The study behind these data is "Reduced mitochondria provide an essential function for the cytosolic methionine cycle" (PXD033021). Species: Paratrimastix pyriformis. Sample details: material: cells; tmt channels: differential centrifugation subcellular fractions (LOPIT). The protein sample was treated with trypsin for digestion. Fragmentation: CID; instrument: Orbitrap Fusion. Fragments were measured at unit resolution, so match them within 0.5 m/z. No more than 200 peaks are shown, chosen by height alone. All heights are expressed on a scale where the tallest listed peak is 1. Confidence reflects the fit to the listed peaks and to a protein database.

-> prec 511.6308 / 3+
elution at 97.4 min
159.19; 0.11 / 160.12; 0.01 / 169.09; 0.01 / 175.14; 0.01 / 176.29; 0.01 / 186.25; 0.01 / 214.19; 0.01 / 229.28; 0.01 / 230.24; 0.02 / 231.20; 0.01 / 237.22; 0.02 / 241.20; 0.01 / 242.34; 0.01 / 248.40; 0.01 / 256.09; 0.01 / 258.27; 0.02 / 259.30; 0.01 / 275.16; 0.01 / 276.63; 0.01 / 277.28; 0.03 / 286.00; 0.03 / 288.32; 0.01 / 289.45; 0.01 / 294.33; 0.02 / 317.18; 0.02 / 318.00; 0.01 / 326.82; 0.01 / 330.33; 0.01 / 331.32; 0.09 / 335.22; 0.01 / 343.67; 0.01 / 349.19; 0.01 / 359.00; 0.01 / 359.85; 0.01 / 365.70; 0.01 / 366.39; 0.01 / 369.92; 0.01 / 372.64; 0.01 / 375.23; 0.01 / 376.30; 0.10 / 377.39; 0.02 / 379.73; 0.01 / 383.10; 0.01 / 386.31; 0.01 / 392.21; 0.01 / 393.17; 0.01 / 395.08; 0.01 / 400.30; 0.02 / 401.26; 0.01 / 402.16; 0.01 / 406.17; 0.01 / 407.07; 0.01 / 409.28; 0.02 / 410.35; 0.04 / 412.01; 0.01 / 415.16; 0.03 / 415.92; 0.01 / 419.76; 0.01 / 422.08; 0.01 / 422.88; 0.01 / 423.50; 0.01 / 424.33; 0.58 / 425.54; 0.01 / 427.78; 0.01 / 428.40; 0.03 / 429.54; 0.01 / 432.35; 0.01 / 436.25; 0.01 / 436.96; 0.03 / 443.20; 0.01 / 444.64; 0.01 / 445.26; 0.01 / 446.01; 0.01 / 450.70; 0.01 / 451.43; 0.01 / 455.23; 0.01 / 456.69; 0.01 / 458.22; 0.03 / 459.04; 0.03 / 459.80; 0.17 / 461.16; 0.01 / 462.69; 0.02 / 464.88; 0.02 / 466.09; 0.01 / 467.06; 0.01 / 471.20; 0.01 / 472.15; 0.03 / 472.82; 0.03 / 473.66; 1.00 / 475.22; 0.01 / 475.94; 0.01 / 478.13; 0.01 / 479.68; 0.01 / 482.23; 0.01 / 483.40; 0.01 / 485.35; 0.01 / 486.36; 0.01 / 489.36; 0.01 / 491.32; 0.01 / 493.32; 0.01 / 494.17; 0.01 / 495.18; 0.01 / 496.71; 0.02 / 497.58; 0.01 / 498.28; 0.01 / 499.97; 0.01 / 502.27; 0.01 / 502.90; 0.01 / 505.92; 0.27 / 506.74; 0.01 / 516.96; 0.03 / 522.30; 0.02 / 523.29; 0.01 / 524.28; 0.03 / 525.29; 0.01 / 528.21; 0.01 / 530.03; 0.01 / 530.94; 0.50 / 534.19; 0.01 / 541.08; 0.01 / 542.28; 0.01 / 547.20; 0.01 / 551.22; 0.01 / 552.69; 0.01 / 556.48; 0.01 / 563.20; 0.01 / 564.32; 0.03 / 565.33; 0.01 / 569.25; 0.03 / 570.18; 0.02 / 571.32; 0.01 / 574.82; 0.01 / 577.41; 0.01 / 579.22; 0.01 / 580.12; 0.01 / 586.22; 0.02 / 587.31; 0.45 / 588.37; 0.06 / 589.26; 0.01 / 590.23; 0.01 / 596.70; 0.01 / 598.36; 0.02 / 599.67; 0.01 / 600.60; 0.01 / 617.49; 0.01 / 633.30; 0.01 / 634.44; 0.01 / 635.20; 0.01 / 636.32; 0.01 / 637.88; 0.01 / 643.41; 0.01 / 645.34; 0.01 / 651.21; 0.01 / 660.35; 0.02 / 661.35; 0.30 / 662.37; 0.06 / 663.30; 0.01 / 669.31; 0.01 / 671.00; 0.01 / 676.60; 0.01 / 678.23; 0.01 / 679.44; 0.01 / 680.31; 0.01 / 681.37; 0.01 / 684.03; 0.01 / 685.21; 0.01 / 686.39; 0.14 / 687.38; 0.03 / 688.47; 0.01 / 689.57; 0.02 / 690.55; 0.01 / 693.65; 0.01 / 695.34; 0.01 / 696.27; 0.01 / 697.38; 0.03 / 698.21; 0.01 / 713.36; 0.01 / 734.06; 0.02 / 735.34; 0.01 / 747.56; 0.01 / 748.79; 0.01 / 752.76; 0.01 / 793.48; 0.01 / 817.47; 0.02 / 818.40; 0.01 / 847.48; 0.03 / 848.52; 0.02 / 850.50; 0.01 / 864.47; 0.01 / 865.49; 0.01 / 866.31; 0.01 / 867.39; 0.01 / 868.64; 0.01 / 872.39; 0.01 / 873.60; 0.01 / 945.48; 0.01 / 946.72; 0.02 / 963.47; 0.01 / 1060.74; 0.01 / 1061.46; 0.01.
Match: (+229.16)-FFHWVNPK(+229.16) (99%)
Modifications: a TMT 6/10/11-plex tag on the N-terminus and a TMT 6/10/11-plex tag on K8
Theoretical neutral mass: 1531.8705 Da
Explained intensity: 67%
Bond coverage: 6 of 7
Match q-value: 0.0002
Measured neutral mass: 1531.871 Da
Stretches of unproven order: F1-F2
Ions assigned:
- imm(W), 159.19
- y2(2+), 237.22
- y3(2+), 294.33
- b3(2+), 331.32
- y1, 376.30
- y1 13C, 377.39
- b4(2+), 424.33
- y5(2+), 436.96
- b5(2+), 473.66
- b2, 524.28
- b2 13C, 525.29
- b6(2+), 530.94
- y3-H2O, 569.25
- y3, 587.31
- y3 13C, 588.37
- b3, 661.35
- b3 13C, 662.37
- y4, 686.39
- y4 13C, 687.38
- b4, 847.48
- b4 13C, 848.52